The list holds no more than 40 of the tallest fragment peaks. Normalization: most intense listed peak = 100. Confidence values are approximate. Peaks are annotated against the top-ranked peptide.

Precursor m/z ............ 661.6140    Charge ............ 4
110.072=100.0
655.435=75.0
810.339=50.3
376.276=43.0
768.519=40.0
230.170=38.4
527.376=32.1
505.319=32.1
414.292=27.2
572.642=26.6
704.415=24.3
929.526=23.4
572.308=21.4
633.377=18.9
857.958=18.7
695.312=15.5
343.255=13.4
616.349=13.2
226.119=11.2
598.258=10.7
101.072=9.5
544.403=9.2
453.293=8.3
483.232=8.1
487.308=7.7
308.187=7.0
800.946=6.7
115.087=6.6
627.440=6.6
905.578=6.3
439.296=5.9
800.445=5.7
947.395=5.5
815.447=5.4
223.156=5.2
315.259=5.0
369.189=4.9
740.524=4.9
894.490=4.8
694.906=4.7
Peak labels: {"101.072": "imm(Q)", "110.072": "imm(H)", "226.119": "int PQ", "230.170": "intact tag", "308.187": "y3-H2O++", "315.259": "a1+", "343.255": "b1+", "369.189": "int PDR", "376.276": "y1+", "414.292": "b2+", "453.293": "b6++", "483.232": "int PDRN", "487.308": "y2-H2O+", "505.319": "y2+", "527.376": "b3+", "572.308": "b13+++", "572.642": "b13+++ iso1", "616.349": "y3-NH3+", "627.440": "a4+", "633.377": "y3+", "655.435": "b4+", "695.312": "int PDRNPD", "704.415": "y4+", "740.524": "a5+", "768.519": "b5+", "800.445": "b12++", "800.946": "b12++ iso1", "815.447": "y5-NH3+", "857.958": "b13++", "905.578": "b6+", "929.526": "y6+"}
Peptide candidates:
  (tmt)-LALQLHPDRNPDDPQAQEK(tmt) - 0.99
Elemental formula: C109[13C]8H189N31[15N]2O36 | Monoisotopic mass: 2642.4182 Da | Cleavages seen: 12 of 18 | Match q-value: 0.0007 | Measured neutral mass: 2642.427 Da | Order not shown by the fragments: P7-D12, P14-Q15

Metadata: Source organism: Mus musculus. Sample conditions: strain: C57BL/6 background; material: tibialis anterior muscle; health: mixed: healthy and Duchenne muscular dystrophy models; time: 16 weeks of age; multiplexed genotypes: wild type, mdx, mdx52 (3 mice each); fraction: IEF fraction 62. The proteins had been digested by trypsin. The measurements used Q Exactive as the mass spectrometer and HCD for fragmentation.